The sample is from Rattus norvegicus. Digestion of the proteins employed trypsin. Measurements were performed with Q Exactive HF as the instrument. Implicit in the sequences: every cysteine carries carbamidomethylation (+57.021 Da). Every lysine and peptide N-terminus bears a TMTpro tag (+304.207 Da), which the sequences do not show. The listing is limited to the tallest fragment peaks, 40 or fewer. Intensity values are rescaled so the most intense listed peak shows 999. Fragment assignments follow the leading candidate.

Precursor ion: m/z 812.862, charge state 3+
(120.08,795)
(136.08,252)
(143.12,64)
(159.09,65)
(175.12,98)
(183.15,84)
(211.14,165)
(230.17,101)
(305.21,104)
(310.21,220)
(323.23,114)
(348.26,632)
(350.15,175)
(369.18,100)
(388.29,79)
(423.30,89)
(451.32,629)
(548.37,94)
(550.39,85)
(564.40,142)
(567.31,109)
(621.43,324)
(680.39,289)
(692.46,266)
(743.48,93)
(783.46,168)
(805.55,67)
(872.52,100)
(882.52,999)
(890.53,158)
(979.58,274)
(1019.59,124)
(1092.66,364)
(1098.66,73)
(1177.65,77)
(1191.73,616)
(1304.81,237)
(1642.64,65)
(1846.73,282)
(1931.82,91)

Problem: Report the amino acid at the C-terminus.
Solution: Lysine, i.e. K.

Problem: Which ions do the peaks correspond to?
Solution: y1 +K at 451.32, y2 +I at 564.40, y3 +G at 621.43, y4 +A at 692.46, y5 +I at 805.55, b4 at 783.46, b5 +V at 882.52, b6 +P at 979.58, b7 +L at 1092.66, b8 +V at 1191.73, b9 +I at 1304.81, PL-CO internal at 183.15, PL internal at 211.14, LVP internal at 310.21, LVPL internal at 423.30, Y immonium at 136.08, cleaved tag at 305.21

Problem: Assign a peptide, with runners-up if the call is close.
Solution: {"YTTLVPLVIILTIAGIK": "99%"}

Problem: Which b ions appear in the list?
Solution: b4, b5, b6, b7, b8 and b9.

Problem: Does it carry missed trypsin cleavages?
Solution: None were missed.